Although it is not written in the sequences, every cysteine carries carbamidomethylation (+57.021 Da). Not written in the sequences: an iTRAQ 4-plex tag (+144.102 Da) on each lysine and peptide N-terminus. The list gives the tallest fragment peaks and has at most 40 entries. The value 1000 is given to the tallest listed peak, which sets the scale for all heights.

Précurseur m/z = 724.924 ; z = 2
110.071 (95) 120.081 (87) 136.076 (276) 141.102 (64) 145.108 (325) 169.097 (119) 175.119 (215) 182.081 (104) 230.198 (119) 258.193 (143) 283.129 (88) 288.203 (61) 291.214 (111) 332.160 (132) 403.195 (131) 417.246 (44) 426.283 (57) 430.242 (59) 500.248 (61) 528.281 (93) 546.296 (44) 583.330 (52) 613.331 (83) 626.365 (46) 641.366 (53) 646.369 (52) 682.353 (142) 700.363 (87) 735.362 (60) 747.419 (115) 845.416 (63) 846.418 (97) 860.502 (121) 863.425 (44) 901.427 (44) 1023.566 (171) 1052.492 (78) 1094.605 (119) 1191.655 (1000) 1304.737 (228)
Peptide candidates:
* LPAYLTIQMVR (secure)
Mods: only the fixed ones | Molecular formula: C64[13C]3H113N16[15N]O16S | Explained intensity: 60% | Backbone bonds with an ion: 7 of 10 | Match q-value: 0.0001 | Protein's organism: Mus musculus | Measured neutral mass: 1447.833 Da
Peak identities: 175.119: y1 | 646.369: y5 | 747.419: y6 | 860.502: y7 | 1023.566: y8 | 1094.605: y9 | 1191.655: y10 | 258.193: b1 | 426.283: b3 | 230.198: a1 | 141.102: int. PA-CO | 169.097: int. PA | 332.160: int. PAY | 546.296: int. PAYLT | 136.076: imm. Y | 145.108: intact tag

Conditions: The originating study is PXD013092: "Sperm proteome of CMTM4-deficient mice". Origin (species): Mus musculus. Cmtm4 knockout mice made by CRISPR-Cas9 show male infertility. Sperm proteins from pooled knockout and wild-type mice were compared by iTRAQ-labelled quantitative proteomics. Recorded for this sample: material: sperm; itraq mix: Cmtm4 knockout and wild type. The digestion used trypsin. Which instrument? Q Exactive.